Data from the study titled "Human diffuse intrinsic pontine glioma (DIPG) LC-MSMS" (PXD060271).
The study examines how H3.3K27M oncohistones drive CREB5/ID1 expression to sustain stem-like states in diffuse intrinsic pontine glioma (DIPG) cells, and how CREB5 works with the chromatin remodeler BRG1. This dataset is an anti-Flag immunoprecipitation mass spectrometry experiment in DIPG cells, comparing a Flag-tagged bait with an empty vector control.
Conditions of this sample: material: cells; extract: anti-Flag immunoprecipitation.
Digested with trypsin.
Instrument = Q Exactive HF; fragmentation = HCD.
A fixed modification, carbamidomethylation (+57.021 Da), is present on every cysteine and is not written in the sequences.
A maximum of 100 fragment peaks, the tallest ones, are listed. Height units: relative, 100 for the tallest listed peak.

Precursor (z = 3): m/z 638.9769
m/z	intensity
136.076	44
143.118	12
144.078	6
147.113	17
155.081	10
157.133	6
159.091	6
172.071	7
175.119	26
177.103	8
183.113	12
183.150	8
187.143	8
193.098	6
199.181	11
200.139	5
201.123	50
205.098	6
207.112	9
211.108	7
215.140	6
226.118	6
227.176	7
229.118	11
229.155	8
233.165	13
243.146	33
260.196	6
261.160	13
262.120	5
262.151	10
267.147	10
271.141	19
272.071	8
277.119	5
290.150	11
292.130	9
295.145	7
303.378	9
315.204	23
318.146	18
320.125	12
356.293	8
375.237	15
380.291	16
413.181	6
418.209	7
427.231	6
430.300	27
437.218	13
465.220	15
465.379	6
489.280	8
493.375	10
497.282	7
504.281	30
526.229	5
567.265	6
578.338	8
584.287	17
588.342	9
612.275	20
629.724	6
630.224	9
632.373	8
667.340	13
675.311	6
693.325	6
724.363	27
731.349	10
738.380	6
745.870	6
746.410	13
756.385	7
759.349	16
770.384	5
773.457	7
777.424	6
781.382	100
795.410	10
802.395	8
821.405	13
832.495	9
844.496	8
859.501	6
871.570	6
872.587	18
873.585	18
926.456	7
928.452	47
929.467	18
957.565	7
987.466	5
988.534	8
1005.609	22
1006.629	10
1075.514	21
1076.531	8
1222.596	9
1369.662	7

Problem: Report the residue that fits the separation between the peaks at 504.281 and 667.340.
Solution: The interval measures 163.059 and matches tyrosine (Y), residue mass 163.063.

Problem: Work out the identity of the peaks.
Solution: [(781.382, "y7"), (201.123, "a2"), (928.452, "y8"), (136.076, "Y immonium"), (504.281, "y4"), (724.363, "y6"), (175.119, "y1"), (1075.514, "y9"), (318.146, "PGY internal"), (759.349, "PGYFFF internal"), (375.237, "y3"), (667.340, "y5"), (229.118, "b2"), (262.151, "y2"), (1222.596, "y10"), (211.108, "b2-H2O"), (1369.662, "y11"), (675.311, "b6-H2O"), (693.325, "b6"), (262.120, "FGG internal"), (987.466, "b8")]

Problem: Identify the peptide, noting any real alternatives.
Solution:
1. EVPGYFFFFGGYELSR: 99%

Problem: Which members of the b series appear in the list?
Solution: b2, b6 and b8.

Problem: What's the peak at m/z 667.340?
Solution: The ion y5 gives the peak at m/z 667.340; it corresponds to the last 5 residues (YELSR), charge 1+.

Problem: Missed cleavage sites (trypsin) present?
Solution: Missed sites: 0.